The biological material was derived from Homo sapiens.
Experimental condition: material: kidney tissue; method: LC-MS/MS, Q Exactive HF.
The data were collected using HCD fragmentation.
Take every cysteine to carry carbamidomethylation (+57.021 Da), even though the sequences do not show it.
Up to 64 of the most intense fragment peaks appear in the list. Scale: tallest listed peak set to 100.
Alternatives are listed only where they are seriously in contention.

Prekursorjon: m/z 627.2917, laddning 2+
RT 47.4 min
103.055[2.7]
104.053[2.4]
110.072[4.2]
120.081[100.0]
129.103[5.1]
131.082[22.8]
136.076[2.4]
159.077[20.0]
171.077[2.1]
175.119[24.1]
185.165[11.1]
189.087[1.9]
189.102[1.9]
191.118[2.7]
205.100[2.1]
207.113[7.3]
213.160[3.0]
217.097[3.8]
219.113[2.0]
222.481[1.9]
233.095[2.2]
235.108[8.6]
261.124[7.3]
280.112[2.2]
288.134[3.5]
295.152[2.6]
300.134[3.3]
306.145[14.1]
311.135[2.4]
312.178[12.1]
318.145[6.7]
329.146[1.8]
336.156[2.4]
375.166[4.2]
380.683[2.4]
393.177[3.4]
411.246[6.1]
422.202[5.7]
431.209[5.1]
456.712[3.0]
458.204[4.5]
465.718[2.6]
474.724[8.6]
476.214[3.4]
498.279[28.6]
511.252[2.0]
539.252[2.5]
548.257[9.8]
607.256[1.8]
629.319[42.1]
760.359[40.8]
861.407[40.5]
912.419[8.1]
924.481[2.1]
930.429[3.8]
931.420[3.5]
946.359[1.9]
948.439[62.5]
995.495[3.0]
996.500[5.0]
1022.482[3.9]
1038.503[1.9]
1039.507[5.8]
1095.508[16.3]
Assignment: SAFSTMMSVHR
Confidence: secure, 99%
Molecular formula: C52H84N16O16S2; Calculated monoisotopic mass: 1252.5693 Da; Cleavages seen: 9 of 10; From protein: ATP synthase peripheral stalk subunit OSCP, mitochondrial (ATP5PO, P48047); Position in protein: 126-136; Measured neutral mass: 1252.569 Da
Labelled peaks: imm(M) (104.053) | imm(H) (110.072) | imm(F) (120.081) | a2 (131.082) | b2 (159.077) | int. ST-H2O (171.077) | y1 (175.119) | int. ST (189.087) | int. AF-CO (191.118) | int. TM-CO (205.100) | int. FS-CO (207.113) | int. FS-H2O (217.097) | int. AF (219.113) | int. TM (233.095) | int. FS (235.108) | b3-H2O (288.134) | y2-NH3 (295.152) | b3 (306.145) | y2 (312.178) | int. FST-H2O (318.145) | int. FST (336.156) | b4-H2O (375.166) | y6++ (380.683) | b4 (393.177) | y3 (411.246) | y7-H2O++ (422.202) | y7++ (431.209) | y8-H2O++ (465.718) | y8++ (474.724) | b5-H2O (476.214) | y4 (498.279) | y9-H2O++ (539.252) | y9++ (548.257) | b6-H2O (607.256) | y5 (629.319) | y6 (760.359) | y7 (861.407) | y8-H2O (930.429) | y8-NH3 (931.420) | y8 (948.439) | y9 (1095.508)